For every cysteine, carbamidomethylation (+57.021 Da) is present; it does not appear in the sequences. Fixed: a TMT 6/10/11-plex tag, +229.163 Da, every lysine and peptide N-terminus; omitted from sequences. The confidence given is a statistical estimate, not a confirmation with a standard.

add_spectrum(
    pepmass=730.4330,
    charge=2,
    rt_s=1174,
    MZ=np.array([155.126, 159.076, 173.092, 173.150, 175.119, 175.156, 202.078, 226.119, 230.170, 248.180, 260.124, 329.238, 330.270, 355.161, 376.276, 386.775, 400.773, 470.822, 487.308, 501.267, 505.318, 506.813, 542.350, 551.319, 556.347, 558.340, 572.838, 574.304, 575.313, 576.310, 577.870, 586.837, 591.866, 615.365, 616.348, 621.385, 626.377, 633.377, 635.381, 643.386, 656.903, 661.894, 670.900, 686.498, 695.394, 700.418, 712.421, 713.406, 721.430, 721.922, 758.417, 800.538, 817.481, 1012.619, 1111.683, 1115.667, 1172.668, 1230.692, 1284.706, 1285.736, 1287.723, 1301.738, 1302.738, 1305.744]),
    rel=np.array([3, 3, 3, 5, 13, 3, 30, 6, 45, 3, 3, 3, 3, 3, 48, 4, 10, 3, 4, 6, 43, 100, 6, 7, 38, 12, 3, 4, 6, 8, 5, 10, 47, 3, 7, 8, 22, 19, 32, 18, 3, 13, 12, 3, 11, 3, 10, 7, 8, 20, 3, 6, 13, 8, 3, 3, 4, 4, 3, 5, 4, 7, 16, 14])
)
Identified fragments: y1 +R (175.119) | y6 (643.386) | y7 +D (758.417) | y8 +K (1115.667) | y8++ (558.340) | b3 +DKD (817.481) | b6++ +VAN (551.319) | b7 +A (1172.668) | b7++ (586.837) | parent-H2O++ (721.430) | parent-NH3++ (721.922) | tag ion (230.170)
Peptide candidates:
* DKDVANAIR, 90%
Modified residues: only the fixed ones
Molecular formula: C57[13C]8H112N16[15N]2O19
Calculated monoisotopic mass: 1458.8560 Da
Intensity explained: 20%
Bonds covered: 6 of 8
Measured neutral mass: 1458.851 Da
Residues the ladder does not order: V4-N6

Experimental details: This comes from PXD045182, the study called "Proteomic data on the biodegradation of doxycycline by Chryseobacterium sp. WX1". The sample material stems from Chryseobacterium sp. P567. Conditions of this sample: strain: WX1; material: cells; time: 24 h; medium: doxycycline degradation medium. The protease here was trypsin. Data were collected with HCD fragmentation on Orbitrap Exploris 480.